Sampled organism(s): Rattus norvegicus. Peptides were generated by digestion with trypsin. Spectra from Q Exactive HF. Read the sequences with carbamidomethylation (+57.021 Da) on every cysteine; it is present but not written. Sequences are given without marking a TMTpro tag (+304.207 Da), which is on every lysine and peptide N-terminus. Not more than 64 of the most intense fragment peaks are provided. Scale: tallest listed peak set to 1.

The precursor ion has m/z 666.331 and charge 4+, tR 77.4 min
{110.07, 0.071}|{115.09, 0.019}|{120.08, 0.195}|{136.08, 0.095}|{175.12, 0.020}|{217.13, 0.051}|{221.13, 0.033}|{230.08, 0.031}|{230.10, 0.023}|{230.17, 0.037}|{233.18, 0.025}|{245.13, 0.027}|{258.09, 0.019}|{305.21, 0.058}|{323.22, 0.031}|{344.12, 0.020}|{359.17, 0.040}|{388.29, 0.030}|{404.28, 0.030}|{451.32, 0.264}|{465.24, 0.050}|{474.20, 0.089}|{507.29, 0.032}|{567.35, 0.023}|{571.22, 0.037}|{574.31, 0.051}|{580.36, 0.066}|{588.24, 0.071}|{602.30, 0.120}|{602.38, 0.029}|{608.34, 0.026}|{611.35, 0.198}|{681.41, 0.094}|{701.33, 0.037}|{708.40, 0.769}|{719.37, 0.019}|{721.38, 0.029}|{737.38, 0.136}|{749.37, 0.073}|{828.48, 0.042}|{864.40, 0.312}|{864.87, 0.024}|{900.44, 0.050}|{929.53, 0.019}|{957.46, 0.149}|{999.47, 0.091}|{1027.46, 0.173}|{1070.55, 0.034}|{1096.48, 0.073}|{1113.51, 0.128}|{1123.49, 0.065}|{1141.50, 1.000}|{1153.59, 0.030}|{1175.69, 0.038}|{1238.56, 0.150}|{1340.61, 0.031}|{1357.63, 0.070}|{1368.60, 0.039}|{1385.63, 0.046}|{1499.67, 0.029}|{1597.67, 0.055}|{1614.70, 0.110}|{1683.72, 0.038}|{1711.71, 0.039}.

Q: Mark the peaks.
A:
451.32 → y1
611.35 → y2
708.40 → y3
957.46 → y13^2
465.24 → b1
602.30 → b2
749.37 → b3
864.40 → b4
1027.46 → b5
1141.50 → b6
1238.56 → b7
1385.63 → b8
1499.67 → b9
1614.70 → b10
864.87 → b11^2
1123.49 → b6-H2O
1368.60 → b8-NH3
1597.67 → b10-NH3
1711.71 → b11-NH3
574.31 → a2
721.38 → a3
999.47 → a5
1113.51 → a6
1357.63 → a8
217.13 → int. PF-CO
230.08 → int. ND
230.10 → int. PC-CO
245.13 → int. PF
258.09 → int. PC
344.12 → int. NDN
359.17 → int. NPF
474.20 → int. PFND
588.24 → int. PFNDN
701.33 → int. PFNDNL
110.07 → H immonium
120.08 → F immonium
136.08 → Y immonium
305.21 → tag ion

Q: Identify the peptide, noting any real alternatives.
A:
* CHFDYNPFNDNLIPCK - 0.99